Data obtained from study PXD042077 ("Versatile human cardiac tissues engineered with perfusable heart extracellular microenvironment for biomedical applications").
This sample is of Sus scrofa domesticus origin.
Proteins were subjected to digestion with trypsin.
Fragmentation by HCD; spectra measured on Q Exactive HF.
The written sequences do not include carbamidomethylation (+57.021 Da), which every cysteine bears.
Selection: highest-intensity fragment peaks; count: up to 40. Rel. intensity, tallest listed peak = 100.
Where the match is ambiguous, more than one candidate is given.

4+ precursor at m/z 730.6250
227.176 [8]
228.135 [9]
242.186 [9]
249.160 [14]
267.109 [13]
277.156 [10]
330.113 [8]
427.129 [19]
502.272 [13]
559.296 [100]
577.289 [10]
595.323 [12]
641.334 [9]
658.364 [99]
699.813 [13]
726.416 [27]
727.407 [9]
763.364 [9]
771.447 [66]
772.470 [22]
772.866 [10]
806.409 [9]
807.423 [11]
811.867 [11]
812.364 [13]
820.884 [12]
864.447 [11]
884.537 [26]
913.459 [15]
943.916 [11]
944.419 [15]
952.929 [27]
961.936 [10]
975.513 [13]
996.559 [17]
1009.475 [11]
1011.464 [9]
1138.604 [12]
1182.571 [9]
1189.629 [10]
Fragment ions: 227.176 is int. LL | 267.109 is b2+ | 502.272 is y4+ | 559.296 is y5+ | 641.334 is y6-NH3+ | 658.364 is y6+ | 771.447 is y7+ | 884.537 is y8+ | 952.929 is b18-H2O++ | 961.936 is b18++ | 1009.475 is b19-H2O++
Sequence: EHGESLDKASIESTSSYTLLIVGNVNR (confidence 0.90)
Modifications: none
Molecular formula: C124H203N35O46
Calculated mass: 2918.4621 Da
Backbone bonds with an ion: 7 of 26
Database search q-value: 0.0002
Observed mass: 2918.471 Da